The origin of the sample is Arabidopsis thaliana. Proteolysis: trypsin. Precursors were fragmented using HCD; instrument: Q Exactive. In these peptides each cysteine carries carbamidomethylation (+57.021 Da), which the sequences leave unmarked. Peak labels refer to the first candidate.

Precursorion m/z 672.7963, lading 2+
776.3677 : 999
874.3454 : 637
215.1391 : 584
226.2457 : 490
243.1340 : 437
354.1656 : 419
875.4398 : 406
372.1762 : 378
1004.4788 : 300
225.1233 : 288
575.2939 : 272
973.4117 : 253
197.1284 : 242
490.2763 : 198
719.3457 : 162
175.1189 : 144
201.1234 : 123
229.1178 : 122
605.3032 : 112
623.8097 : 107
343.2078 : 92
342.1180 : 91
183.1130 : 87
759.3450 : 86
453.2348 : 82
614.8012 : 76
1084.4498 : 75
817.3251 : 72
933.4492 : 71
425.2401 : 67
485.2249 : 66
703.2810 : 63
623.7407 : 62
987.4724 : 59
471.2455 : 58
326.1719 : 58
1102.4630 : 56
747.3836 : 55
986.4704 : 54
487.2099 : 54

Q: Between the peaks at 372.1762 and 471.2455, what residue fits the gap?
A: With a residue mass of 99.0684, valine (V) matches the gap of 99.0693.

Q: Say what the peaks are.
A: y1 +R = 175.12; y2 +S[Phospho] = 342.12; y5 +DFV = 703.28; y6 +N = 817.33; y7 +G = 874.35; y8 +V = 973.41; y8^2 = 487.21; y9 +E = 1102.46; b2 +EL = 243.13; b3 +E = 372.18; b4 +V = 471.25; y3-98 = 343.21; y4-98 = 490.28; y5-98 = 605.30; y6-98 = 719.35; y7-98 = 776.37; y8-98 = 875.44; y9-98 = 1004.48; y9-18 = 1084.45; b2-18 = 225.12; b3-18 = 354.17; b4-18 = 453.23; a2 = 215.14; parent-98^2 = 623.81; internal-EV-28 = 201.12; internal-EV = 229.12

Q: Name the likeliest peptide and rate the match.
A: ELEVGNDFVS[Phospho]R
Confidence: 99%

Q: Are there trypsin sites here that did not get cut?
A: No missed sites.

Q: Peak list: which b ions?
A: b2, b3 and b4.